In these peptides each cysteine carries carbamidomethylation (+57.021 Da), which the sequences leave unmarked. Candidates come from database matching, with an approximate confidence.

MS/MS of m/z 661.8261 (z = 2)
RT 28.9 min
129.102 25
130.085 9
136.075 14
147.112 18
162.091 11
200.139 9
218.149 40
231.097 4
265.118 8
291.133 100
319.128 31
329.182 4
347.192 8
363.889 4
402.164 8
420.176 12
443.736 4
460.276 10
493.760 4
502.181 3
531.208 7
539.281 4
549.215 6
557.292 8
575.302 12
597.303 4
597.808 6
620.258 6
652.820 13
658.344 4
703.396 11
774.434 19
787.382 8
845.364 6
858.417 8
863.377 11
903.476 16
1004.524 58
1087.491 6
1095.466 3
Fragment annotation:
y1: 147.11
y2: 218.15
y3: 347.19
y4: 460.28
y5: 575.30
y6: 703.40
y7: 774.43
y8: 903.48
y9: 1004.52
b2: 319.13
b3: 420.18
b4: 549.22
b5: 620.26
b7: 863.38
y1-H2O: 129.10
y1-NH3: 130.09
y2-H2O: 200.14
y3-H2O: 329.18
y5-H2O: 557.29
y9-H2O(2+): 493.76
b3-H2O: 402.16
b4-H2O: 531.21
b7-H2O: 845.36
b9-H2O: 1087.49
a2: 291.13
p-H2O(2+): 652.82
int. TE: 231.10
int. YT: 265.12
immonium Y: 136.08
Plausible peptides: {"[+26.0157]-EYTEAKDLEAK": "80%"}
Observed mass: 1321.638 Da

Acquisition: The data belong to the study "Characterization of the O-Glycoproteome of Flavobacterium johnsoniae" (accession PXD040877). The sample material stems from Flavobacterium johnsoniae UW101. The sample: strain: UW101; extract: SDS-PAGE gel bands, trypsin digest. Digestion protease: trypsin. MS used: Orbitrap Fusion Lumos.